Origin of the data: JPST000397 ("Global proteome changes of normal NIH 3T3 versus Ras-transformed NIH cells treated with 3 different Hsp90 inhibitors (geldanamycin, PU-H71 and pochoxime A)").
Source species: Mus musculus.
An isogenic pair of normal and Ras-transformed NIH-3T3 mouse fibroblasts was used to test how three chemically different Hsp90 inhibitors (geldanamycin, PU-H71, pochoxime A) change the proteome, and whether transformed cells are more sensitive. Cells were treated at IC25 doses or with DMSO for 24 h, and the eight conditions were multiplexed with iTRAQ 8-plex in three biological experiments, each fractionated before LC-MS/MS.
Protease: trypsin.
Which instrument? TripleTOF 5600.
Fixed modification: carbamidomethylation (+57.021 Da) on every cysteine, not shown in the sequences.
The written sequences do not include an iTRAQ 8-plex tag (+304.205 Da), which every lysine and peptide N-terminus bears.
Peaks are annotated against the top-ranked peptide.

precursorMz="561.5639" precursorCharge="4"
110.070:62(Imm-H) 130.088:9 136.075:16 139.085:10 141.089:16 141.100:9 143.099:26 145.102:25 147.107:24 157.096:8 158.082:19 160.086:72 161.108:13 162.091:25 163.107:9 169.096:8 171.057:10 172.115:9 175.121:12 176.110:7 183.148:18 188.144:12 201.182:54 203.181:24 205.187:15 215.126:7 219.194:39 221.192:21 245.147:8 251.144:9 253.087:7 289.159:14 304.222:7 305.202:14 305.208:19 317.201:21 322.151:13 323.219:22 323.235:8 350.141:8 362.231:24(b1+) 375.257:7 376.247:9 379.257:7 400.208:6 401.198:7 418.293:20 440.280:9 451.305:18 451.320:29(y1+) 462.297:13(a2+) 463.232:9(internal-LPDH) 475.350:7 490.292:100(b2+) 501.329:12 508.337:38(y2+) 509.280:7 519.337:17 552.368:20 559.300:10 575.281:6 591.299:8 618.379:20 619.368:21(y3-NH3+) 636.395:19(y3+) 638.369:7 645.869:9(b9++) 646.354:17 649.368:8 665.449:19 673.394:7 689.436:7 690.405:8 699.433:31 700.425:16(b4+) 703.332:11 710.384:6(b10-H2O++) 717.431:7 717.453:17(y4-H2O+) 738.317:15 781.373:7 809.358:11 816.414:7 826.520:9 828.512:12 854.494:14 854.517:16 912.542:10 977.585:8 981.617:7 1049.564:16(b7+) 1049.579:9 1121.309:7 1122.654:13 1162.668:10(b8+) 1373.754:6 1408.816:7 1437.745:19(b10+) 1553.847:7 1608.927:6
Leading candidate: GQPLPDHLQM(ox)AVQGK
P(correct): 99%
Modified residues: oxidation on M10; Error: -3.9 ppm; Backbone bonds with an ion: 10 of 14; Protein match: SWI/SNF-related matrix-associated actin-dependent regulator of chromatin subfamily A member 4 (Smarca4, Q3TKT4); Order not shown by the fragments: P3-L4, P5-H7, A11-V12